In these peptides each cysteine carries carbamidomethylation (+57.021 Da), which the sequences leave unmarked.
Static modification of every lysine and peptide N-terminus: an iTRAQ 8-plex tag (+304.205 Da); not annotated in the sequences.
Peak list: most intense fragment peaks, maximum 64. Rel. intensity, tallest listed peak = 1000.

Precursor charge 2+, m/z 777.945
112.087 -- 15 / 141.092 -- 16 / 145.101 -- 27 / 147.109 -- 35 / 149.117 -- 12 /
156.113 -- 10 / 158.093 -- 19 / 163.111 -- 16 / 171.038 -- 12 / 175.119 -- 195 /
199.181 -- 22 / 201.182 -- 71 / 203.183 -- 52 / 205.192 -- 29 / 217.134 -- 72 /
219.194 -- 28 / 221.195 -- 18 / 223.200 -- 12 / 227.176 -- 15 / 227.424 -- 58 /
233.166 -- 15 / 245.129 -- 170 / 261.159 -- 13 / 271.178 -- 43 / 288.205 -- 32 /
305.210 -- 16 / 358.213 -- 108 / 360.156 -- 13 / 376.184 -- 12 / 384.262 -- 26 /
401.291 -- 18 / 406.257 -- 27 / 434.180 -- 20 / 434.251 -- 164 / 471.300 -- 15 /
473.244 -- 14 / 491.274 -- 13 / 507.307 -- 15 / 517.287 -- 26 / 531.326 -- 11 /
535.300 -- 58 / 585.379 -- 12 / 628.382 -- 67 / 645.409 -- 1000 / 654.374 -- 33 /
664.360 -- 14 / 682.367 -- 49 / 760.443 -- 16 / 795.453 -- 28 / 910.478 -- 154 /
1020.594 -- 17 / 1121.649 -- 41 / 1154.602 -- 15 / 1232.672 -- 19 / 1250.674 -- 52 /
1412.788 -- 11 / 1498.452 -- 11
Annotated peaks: y1 +R = 175.119; y2 +L = 288.205; y3 +I = 401.291; y5 +PF = 645.409; y6 +D = 760.443; y8 +FL = 1020.594; y9 +T = 1121.649; b1 +E = 434.251; b2 +T = 535.300; b3 +F = 682.367; b4 +L = 795.453; b5 +D = 910.478; b7 +PF = 1154.602; y1-NH3 = 158.093; y2-NH3 = 271.178; y3-NH3 = 384.262; y4-NH3 = 531.326; y5-NH3 = 628.382; b2-H2O = 517.287; b3-H2O = 664.360; a1 = 406.257; a2 = 507.307; a3 = 654.374; internal IL-CO = 199.181; internal PF-CO = 217.134; internal IL = 227.176; internal FL-CO = 233.166; internal PF = 245.129; internal FL = 261.159; internal PFI = 358.213; internal DPF = 360.156; internal FLD = 376.184; internal PFIL = 471.300; R-NH3 immonium = 112.087; whole tag = 305.210
Peptide call: ETFLDPFILR, 99%
Formula: C67[13C]7H115N16[15N]O19
Monoisotopic mass: 1553.8760 Da
Backbone bonds with an ion: 8 of 9
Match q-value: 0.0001
Neutral mass: 1553.875 Da

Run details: Source species: Capra hircus. Enzymatic digestion was performed using trypsin. Mass spectrometer used: Q Exactive HF.